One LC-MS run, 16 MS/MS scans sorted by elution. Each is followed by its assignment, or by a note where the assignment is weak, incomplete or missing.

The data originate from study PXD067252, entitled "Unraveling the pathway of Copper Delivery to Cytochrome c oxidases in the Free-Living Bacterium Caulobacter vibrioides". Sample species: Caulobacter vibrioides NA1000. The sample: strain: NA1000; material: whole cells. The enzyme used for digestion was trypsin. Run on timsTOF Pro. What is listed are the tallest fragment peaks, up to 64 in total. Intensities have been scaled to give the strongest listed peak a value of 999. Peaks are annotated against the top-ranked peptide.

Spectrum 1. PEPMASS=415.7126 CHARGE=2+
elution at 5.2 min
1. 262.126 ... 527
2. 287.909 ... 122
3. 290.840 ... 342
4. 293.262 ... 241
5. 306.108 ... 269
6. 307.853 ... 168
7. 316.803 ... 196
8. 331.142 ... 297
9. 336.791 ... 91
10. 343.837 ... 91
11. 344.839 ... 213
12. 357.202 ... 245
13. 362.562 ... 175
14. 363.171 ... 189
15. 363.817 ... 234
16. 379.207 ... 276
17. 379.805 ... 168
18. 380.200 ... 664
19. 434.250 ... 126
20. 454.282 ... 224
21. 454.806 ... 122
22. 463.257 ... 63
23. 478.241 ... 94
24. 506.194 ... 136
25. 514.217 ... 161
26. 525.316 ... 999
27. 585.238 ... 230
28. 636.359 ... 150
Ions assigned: 525.316 y5; 380.200 y7++; 379.207 internal AAHV; 306.108 b3; 585.238 b6; 454.282 y4
Proposed sequence: ASM(ox)AAHVK
P(correct): 98%
Neutral mass: 829.411 Da
Order not fixed by the main ion series: S2-M3, A5-H6, V7-K8

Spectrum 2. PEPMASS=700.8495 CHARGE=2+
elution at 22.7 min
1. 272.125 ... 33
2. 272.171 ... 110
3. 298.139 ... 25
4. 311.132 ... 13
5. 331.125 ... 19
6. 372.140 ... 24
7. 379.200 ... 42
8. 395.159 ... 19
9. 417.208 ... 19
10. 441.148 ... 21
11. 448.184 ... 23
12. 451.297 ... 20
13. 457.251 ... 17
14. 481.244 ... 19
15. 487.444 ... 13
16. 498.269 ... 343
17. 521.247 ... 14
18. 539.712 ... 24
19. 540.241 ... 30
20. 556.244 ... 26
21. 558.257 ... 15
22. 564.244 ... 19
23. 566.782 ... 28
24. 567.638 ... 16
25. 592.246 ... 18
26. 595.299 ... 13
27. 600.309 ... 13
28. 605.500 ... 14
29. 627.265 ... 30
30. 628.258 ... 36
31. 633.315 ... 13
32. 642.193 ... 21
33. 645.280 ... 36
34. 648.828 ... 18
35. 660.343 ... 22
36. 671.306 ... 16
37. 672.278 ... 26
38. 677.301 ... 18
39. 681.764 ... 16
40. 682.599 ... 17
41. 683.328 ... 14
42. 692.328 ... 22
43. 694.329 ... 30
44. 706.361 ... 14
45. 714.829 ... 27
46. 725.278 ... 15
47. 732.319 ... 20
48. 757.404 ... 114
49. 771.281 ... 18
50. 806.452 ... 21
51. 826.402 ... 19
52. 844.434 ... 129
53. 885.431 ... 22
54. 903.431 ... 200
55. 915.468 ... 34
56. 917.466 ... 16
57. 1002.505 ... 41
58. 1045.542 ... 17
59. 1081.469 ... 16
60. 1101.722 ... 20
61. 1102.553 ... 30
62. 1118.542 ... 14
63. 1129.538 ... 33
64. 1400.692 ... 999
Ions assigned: 1400.692 prec; 498.269 y4; 903.431 b9; 272.171 y2; 272.125 internal GVD; 1129.538 b11; 692.328 prec-NH3++; 885.431 b9-H2O; 481.244 y4-NH3
Proposed sequence: AAGRFEGVDPEPR
P(correct): 60%
Neutral mass: 1399.684 Da

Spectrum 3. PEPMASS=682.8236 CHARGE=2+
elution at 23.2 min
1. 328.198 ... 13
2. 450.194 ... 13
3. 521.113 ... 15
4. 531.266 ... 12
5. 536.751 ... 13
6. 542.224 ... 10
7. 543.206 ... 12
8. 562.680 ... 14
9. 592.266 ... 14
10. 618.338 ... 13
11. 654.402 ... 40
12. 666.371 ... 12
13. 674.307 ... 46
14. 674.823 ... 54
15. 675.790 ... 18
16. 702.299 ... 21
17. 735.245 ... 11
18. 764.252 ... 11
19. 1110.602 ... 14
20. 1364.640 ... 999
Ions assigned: 1364.640 prec; 674.307 prec-NH3++; 618.338 y6; 542.224 b5-NH3
Proposed sequence: RDGETGMGPAFAR
P(correct): 60%
Neutral mass: 1363.633 Da

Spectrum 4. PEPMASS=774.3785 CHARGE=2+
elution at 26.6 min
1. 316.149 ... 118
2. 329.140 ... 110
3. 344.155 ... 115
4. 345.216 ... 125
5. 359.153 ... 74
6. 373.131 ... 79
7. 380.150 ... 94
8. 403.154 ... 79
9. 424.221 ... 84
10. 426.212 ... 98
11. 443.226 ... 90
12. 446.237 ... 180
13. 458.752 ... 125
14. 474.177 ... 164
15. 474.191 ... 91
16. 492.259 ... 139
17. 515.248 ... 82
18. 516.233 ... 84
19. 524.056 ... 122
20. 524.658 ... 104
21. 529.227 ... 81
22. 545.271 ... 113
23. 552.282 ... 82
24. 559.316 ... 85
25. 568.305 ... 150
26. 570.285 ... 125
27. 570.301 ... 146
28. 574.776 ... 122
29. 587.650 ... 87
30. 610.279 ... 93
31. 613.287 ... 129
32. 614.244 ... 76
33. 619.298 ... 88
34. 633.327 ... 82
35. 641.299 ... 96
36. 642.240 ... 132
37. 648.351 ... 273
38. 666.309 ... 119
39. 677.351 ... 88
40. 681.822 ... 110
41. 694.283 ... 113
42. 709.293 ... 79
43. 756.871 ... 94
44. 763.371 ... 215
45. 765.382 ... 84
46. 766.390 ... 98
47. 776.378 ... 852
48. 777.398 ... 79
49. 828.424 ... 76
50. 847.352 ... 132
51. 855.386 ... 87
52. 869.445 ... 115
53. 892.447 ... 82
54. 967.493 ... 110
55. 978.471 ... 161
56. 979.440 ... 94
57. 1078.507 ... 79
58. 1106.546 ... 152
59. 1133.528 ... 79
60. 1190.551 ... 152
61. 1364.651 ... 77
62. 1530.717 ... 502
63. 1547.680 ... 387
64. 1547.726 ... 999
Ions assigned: 648.351 y6; 763.371 y7; 978.471 y10; 1106.546 y11; 492.259 y4; 570.285 b5; 666.309 y13-NH3++; 424.221 b4-H2O; 765.382 prec-H2O++; 552.282 b5-H2O
Proposed sequence: QALEQSGADGVM(ox)IGR
P(correct): 90%
Neutral mass: 1546.742 Da
Order not fixed by the main ion series: Q1-E4, S6-A8, G10-V11, M12-R15
Another precursor seems to contribute: GEATGDEIGC(cam)ISPSR, charge 2, m/z 774.86; its peaks: 359.153 b4; 446.237 y4; 559.316 y5; 1133.528 y10; 1190.551 y11

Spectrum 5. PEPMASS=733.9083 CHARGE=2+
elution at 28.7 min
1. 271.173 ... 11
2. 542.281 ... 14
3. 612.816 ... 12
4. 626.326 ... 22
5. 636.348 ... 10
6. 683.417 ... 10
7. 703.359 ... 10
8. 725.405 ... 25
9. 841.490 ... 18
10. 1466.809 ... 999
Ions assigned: 1466.809 prec; 725.405 prec-NH3++; 626.326 b6; 841.490 y8; 271.173 y2-NH3; 683.417 y6
Proposed sequence: RLSGPDASLNAPLR
P(correct): 60%
Neutral mass: 1465.802 Da

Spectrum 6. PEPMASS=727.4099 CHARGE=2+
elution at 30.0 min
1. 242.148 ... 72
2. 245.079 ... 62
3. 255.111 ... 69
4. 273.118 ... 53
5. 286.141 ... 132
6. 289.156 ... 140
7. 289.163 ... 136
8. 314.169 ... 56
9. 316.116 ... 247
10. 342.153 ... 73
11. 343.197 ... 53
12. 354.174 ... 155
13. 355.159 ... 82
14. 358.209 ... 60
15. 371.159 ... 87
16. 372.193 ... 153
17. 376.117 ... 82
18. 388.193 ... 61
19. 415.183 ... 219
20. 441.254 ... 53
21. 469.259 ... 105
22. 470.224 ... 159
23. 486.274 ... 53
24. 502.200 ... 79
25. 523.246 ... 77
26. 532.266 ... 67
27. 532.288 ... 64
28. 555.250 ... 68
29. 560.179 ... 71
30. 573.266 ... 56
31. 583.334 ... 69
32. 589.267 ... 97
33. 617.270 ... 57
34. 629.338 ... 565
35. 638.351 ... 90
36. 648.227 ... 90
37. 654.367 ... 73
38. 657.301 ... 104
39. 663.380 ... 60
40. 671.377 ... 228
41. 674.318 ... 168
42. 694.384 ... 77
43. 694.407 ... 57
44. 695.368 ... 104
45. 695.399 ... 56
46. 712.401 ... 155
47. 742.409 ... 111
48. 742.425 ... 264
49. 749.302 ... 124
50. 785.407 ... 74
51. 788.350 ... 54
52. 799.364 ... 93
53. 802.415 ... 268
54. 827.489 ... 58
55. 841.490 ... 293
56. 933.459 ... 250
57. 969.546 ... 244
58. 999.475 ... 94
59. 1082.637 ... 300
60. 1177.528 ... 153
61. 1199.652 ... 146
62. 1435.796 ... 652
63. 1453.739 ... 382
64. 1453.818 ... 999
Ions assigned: 1453.818 prec; 629.338 y5; 1082.637 y9; 841.490 y7; 742.425 y6; 969.546 y8; 354.174 b4-H2O; 712.401 b7; 372.193 b4; 289.163 y2; 695.368 b7-NH3; 355.159 b4-NH3; 694.384 b7-H2O; 255.111 b3-H2O; 583.334 b11++; 532.288 y4; 663.380 y12++; 273.118 b3
Proposed sequence: QGSVLQVLPKDNR
P(correct): 99%
Neutral mass: 1452.805 Da
Order not fixed by the main ion series: G2-S3, K10-D11, N12-R13

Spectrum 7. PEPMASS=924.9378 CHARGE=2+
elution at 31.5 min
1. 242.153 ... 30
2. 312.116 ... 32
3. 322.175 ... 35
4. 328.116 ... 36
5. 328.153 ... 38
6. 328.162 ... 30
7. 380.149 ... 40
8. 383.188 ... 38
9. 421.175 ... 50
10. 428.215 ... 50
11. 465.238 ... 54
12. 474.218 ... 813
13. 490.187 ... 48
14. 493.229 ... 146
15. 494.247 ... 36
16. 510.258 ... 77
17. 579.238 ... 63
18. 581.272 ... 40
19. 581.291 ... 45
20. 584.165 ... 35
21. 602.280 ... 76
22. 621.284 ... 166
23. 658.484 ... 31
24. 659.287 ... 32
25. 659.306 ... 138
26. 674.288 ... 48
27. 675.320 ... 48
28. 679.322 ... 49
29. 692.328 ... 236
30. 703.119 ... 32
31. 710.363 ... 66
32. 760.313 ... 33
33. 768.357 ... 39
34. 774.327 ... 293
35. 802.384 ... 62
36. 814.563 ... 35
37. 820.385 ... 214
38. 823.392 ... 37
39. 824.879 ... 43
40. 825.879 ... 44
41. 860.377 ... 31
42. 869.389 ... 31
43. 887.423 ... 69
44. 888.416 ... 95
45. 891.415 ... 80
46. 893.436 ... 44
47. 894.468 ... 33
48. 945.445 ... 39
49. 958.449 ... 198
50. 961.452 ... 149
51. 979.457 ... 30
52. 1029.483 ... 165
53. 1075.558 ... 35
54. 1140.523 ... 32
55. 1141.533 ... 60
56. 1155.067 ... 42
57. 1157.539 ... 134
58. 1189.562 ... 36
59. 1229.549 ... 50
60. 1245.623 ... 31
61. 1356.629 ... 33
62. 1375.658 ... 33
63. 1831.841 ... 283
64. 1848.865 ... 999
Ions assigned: 1848.865 prec; 474.218 y4; 774.327 y7; 692.328 b6; 820.385 b7; 958.449 y9; 621.284 b5; 1029.483 y10; 493.229 b4; 659.306 y6; 1157.539 y11; 891.415 b8; 602.280 y5; 887.423 y8; 802.384 b7-H2O; 465.238 a4; 421.175 internal YEQ; 824.879 y15++; 380.149 internal SYE; 945.445 b9-NH3; 328.116 internal PDD; 1075.558 b10; 1375.658 b13; 1356.629 y13; 1140.523 y11-NH3; 869.389 y8-H2O; 328.162 internal QAQ
Proposed sequence: LSYEQAQAAIDGQPDDK
P(correct): 99%
Neutral mass: 1847.861 Da
Order not fixed by the main ion series: L1-S2, Y3-E4, P14-K17

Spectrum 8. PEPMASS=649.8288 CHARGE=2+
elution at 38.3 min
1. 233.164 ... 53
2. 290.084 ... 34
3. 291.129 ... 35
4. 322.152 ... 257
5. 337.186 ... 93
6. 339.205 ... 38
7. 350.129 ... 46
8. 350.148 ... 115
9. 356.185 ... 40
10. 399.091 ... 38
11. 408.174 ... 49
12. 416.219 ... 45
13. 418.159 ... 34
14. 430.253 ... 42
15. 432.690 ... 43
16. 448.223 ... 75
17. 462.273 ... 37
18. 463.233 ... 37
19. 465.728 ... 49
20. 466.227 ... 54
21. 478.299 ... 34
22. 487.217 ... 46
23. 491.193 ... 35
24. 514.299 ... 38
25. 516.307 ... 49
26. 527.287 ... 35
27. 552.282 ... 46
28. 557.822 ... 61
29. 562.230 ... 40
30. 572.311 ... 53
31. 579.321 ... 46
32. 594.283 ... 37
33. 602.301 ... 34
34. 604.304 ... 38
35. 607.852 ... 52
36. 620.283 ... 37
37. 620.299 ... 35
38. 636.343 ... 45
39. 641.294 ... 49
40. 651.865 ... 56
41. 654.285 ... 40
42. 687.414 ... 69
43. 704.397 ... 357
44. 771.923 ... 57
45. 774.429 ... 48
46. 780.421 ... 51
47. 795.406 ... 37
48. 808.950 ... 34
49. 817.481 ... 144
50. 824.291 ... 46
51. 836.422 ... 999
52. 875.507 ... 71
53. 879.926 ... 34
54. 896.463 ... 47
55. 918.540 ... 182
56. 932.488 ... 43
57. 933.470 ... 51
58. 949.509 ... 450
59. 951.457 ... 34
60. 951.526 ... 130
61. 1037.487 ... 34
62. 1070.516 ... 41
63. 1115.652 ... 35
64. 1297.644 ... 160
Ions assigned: 836.422 y7; 949.509 y8; 322.152 a2; 350.148 b2; 932.488 y8-NH3; 463.233 b3
Proposed sequence: YWLGETQFVR
P(correct): 60%
Neutral mass: 1297.643 Da

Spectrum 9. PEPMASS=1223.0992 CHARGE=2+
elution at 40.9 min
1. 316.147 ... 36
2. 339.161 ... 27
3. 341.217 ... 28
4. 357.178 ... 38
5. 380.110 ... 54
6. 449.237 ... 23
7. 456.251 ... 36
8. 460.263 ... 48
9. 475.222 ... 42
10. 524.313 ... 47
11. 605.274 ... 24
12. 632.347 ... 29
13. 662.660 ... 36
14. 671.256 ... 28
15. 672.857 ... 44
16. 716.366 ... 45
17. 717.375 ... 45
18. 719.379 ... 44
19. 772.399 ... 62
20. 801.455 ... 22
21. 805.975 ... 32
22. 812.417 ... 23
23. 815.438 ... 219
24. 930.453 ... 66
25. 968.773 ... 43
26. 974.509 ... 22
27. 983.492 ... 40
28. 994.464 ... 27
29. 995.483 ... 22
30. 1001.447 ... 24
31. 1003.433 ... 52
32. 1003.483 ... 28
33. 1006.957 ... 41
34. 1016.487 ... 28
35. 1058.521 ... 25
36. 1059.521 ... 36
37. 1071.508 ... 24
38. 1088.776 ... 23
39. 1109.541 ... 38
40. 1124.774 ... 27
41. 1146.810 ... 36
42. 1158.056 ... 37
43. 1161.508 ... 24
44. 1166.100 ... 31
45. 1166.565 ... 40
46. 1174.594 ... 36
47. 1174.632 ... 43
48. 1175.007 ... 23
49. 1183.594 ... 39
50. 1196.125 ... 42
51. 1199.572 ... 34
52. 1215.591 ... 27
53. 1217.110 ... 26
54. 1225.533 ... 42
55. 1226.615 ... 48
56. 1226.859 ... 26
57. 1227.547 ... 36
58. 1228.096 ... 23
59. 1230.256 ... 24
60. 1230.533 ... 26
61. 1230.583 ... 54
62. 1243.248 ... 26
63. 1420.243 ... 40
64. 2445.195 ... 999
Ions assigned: 2445.195 prec; 815.438 b8; 930.453 b9; 716.366 b7; 983.492 b10-H2O; 357.178 b4; 456.251 b5; 1199.572 y10-H2O; 339.161 b4-H2O; 1058.521 b11; 1071.508 y9-H2O; 995.483 y18++
Proposed sequence: DLGAVM(ox)LVDAGGIQENEVESLNR
P(correct): 90%
Neutral mass: 2444.184 Da
Order not fixed by the main ion series: D1-A4, M6-L7, A10-G11, G12-R23

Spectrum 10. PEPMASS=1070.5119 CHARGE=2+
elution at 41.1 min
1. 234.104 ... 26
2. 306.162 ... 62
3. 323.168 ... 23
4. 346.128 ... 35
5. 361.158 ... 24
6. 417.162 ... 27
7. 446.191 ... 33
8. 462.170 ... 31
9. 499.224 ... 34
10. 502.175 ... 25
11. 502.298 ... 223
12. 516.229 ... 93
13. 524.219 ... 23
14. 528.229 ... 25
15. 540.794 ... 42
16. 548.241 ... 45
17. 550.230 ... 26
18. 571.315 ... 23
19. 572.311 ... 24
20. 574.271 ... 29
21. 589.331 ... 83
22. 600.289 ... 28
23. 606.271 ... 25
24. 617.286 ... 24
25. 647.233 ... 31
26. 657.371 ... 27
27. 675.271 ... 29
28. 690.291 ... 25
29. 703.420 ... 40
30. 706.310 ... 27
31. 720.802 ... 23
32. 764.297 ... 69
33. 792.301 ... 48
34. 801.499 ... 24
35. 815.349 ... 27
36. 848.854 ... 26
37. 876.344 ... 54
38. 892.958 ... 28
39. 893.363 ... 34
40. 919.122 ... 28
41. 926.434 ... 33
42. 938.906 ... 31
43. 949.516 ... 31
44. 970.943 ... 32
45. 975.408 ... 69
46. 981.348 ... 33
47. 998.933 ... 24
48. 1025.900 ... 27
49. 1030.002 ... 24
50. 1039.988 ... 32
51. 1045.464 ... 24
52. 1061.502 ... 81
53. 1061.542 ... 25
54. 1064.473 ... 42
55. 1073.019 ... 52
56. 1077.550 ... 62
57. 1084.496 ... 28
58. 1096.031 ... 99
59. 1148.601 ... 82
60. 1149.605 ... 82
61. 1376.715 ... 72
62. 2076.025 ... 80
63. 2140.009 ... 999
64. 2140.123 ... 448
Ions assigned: 2140.009 prec; 502.298 y5; 516.229 b5; 589.331 y6; 1149.605 y11 iso1; 1148.601 y11; 1061.502 prec-H2O++; 1376.715 y13; 1077.550 y10; 346.128 internal TDE; 893.363 b8; 417.162 internal TDEA; 572.311 y6-NH3; 617.286 b6; 1045.464 b10-H2O; 571.315 y6-H2O
Proposed sequence: VTDEATM(ox)EVAEM(ox)VLSGAINK
P(correct): 90%
Neutral mass: 2139.009 Da
Order not fixed by the main ion series: V1-A5, E11-L14, G16-K20

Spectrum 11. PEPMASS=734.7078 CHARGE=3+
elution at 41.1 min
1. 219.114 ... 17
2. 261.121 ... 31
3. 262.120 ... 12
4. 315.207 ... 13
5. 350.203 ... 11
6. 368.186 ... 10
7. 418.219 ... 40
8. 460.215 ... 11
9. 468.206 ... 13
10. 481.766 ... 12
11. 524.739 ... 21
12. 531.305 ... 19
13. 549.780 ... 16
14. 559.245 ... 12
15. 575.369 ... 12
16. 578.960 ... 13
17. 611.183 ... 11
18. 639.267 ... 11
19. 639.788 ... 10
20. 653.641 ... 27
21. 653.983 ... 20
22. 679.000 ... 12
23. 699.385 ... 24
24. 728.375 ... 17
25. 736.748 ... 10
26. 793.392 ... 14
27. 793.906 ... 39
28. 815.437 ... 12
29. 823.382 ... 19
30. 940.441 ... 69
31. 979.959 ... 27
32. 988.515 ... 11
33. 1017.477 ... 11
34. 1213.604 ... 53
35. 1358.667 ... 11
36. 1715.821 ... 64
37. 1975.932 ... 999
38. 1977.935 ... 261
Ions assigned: 1975.932 y16; 1715.821 y14; 1213.604 y10; 418.219 y3; 979.959 y16-NH3++; 699.385 y6; 531.305 y4; 728.375 y12++; 350.203 y6++
Proposed sequence: LLPYMELEREDNPALGWR
P(correct): 90%
Neutral mass: 2201.102 Da
Order not fixed by the main ion series: P3-Y4, M5-E6, L7-E8, R9-N12, P13-A14, G16-R18

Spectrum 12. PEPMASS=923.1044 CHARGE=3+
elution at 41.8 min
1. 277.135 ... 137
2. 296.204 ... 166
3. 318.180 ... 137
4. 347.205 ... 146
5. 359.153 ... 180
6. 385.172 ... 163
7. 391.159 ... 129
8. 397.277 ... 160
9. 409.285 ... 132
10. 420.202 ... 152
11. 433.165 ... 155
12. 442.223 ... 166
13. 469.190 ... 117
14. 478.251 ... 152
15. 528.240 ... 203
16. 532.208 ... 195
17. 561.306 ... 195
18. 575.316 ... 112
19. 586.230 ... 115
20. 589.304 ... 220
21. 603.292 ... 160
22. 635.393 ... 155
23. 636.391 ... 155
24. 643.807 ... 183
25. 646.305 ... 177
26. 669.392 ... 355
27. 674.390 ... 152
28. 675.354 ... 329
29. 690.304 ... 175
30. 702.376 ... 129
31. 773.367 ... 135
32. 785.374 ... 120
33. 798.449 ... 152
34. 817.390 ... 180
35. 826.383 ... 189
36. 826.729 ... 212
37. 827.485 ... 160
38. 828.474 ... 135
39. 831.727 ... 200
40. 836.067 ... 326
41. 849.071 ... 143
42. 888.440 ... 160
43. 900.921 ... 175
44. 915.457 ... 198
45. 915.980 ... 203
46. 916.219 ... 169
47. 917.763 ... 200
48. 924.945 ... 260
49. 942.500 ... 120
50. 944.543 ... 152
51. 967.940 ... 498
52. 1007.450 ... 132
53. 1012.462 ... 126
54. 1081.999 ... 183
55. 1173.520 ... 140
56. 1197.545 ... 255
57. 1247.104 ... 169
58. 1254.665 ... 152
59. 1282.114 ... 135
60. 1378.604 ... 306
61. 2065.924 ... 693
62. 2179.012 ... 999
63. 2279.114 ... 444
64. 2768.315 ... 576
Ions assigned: 2179.012 y22; 2065.924 y21; 967.940 y20++; 675.354 y5; 589.304 b6; 561.306 a6; 674.390 a7; 773.367 y6-NH3; 1282.114 y26++; 702.376 b7
Proposed sequence: FGAVDVLMNNAGVGGGGDAFAGDDAWKR
P(correct): 60%
Neutral mass: 2766.291 Da

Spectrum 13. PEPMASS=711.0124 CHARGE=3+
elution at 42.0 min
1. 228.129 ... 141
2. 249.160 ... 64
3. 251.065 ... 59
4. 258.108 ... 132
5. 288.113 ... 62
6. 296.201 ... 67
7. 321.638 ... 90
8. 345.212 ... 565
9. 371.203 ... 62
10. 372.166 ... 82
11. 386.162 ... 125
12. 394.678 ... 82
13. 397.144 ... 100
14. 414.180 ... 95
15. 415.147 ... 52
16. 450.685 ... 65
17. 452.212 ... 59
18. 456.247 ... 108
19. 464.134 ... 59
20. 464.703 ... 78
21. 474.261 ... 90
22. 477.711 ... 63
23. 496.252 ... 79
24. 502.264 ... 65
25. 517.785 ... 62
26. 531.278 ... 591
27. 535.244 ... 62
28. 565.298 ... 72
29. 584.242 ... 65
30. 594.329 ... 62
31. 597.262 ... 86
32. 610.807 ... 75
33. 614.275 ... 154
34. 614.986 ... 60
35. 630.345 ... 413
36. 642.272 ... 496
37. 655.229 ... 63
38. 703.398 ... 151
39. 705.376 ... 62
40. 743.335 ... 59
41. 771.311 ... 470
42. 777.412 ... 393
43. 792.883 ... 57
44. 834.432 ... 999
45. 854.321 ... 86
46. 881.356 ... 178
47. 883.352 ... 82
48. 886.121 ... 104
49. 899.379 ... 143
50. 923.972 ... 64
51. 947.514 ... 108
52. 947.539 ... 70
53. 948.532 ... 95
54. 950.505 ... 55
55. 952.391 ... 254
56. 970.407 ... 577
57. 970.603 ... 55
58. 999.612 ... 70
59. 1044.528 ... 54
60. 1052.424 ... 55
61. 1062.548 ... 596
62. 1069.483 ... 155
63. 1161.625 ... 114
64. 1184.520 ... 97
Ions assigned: 834.432 y8; 1062.548 y10; 531.278 y5; 970.407 b9; 345.212 y3; 642.272 b6; 771.311 b7; 630.345 y6; 777.412 y7; 952.391 b9-H2O; 881.356 b8-H2O; 1069.483 b10; 614.275 a6; 899.379 b8; 258.108 internal EQ; 1161.625 y11; 456.247 y4-H2O; 947.514 y9; 1184.520 b11; 474.261 y4; 1044.528 y10-H2O; 415.147 b4
Proposed sequence: DPDSNIEQAVDLGFVGEPTK
P(correct): 99%
Neutral mass: 2130.015 Da
Order not fixed by the main ion series: D1-S4, N5-I6, P18-K20

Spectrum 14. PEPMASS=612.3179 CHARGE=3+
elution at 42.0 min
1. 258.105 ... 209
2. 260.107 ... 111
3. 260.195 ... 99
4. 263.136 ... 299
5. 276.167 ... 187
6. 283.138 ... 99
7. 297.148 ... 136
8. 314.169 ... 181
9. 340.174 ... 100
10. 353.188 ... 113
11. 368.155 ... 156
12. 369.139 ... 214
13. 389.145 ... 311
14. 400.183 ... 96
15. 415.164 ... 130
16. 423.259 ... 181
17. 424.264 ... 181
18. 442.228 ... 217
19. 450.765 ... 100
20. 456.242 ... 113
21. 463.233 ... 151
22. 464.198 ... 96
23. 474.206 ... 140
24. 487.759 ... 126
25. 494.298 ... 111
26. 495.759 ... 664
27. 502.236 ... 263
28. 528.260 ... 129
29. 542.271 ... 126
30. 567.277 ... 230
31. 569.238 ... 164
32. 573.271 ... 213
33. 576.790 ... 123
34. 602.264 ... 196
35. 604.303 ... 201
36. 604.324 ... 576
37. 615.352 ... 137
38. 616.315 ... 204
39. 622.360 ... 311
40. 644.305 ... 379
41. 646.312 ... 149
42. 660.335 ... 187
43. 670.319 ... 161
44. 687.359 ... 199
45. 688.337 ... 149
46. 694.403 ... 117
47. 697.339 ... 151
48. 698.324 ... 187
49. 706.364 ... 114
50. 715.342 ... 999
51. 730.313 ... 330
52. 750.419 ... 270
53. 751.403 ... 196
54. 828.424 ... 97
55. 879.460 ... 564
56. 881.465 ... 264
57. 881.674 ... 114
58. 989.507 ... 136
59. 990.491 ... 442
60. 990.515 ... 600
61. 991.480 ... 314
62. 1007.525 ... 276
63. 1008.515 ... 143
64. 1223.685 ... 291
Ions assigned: 715.342 b7; 879.460 y8; 990.491 y9-NH3; 644.305 b6; 389.145 b3; 622.360 y5; 1007.525 y9; 750.419 y7; 502.236 b4; 442.228 internal QEIA; 573.271 b5; 616.315 a6; 698.324 b7-NH3; 314.169 internal EIA; 423.259 y3; 697.339 b7-H2O; 989.507 y9-H2O; 260.107 b2; 494.298 y4; 260.195 y2; 828.424 b8
Proposed sequence: MQEIAAAIQEGAQAYLK
P(correct): 99%
Neutral mass: 1833.932 Da
Order not fixed by the main ion series: M1-Q2, G11-A12, L16-K17

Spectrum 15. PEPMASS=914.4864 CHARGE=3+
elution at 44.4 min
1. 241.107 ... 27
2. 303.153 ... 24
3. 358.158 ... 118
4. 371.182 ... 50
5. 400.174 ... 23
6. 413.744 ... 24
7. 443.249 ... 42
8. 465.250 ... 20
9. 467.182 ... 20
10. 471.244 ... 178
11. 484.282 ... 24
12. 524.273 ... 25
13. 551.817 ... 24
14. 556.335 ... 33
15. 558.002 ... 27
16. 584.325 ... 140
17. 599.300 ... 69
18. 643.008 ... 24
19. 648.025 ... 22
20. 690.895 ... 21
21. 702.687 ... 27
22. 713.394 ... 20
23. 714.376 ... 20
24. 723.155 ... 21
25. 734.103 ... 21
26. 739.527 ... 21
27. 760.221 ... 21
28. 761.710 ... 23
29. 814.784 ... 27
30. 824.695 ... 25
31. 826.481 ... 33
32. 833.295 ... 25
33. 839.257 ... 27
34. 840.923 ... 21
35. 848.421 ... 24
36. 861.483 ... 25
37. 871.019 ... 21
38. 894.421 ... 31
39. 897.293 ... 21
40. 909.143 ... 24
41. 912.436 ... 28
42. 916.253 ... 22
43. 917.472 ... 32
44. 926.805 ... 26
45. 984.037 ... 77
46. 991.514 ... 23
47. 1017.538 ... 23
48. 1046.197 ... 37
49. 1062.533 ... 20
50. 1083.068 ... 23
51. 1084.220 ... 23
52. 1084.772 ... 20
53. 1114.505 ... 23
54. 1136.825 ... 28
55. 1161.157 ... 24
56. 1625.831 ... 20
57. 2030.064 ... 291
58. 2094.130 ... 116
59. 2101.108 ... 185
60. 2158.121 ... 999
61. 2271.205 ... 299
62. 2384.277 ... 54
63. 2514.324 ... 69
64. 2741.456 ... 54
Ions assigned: 2158.121 y20; 2271.205 y21; 2030.064 y18; 2101.108 y19; 471.244 b4; 584.325 b5; 358.158 b3; 2094.130 y20-CH4SO; 2384.277 y22; 443.249 a4; 556.335 a5; 917.472 y16++
Proposed sequence: VEELIGAPVALLSTSPERDDTILM(ox)R
P(correct): 90%
Neutral mass: 2740.437 Da
Order not fixed by the main ion series: V1-E3, P8-V9, A10-R25

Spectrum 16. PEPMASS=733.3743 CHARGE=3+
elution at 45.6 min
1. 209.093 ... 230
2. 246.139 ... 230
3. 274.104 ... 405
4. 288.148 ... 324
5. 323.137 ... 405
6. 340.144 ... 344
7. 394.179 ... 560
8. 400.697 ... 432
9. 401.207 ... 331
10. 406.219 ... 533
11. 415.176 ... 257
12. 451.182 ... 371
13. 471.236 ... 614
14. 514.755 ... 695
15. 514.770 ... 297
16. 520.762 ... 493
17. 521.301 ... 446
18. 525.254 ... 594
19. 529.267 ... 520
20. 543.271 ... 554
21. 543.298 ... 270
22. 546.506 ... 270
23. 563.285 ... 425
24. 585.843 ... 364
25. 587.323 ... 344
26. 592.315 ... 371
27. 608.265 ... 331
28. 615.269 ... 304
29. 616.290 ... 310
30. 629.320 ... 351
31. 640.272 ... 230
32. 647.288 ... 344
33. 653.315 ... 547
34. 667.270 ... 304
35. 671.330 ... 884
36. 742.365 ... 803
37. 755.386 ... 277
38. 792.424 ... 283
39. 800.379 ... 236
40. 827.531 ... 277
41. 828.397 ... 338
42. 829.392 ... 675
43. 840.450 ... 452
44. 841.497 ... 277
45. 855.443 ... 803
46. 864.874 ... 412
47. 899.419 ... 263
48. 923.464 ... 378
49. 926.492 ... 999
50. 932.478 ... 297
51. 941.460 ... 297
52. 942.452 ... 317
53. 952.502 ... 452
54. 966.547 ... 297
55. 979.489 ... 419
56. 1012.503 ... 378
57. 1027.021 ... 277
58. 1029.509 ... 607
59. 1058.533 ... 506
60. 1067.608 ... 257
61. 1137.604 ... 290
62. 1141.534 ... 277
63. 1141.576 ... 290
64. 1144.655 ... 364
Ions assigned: 926.492 y9; 671.330 y6; 742.365 y7; 855.443 y8; 514.755 b11++; 471.236 b10++; 543.271 y5; 406.219 y4; 529.267 y10++; 520.762 y10-NH3++; 923.464 b10-H2O; 629.320 y12++; 340.144 internal HAM; 828.397 b9; 615.269 b6; 932.478 b19++; 941.460 b10; 1141.576 b12; 792.424 y16++; 755.386 b16-H2O++
Proposed sequence: ADNKGEGGVLSLMALAQHAMGK
P(correct): 99%
Neutral mass: 2197.101 Da
Order not fixed by the main ion series: A1-E6, G7-V9, M20-K22